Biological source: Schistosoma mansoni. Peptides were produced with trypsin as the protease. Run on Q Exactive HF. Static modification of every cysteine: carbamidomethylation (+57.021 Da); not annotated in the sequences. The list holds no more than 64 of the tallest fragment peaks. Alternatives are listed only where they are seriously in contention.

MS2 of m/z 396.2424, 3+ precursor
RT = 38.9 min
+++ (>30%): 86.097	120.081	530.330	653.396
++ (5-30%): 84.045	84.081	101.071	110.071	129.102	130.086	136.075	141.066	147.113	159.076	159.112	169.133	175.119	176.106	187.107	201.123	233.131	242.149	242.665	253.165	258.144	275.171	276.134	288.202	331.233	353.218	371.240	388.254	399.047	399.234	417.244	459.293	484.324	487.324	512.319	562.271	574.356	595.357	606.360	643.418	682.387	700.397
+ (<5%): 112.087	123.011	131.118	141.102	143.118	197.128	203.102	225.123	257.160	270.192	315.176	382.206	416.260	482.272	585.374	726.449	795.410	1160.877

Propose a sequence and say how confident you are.
IRELTSVLQK
Conf.: 0.99

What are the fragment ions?
84.045 (E-H2O immonium) | 84.081 (K-NH3 immonium) | 86.097 (L/I immonium) | 101.071 (Q immonium) | 112.087 (R-NH3 immonium) | 129.102 (y1-H2O) | 130.086 (y1-NH3) | 147.113 (y1) | 253.165 (b2-NH3) | 257.160 (y2-H2O) | 258.144 (y2-NH3) | 270.192 (b2) | 275.171 (y2) | 371.240 (a3) | 382.206 (b3-NH3) | 388.254 (y3) | 399.234 (b3) | 484.324 (a4) | 487.324 (y4) | 512.319 (b4) | 574.356 (y5) | 595.357 (b5-H2O) | 682.387 (b6-H2O) | 700.397 (b6)

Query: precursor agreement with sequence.
Using the theoretical m/z of 396.2433, one obtains an error of -2.3 ppm.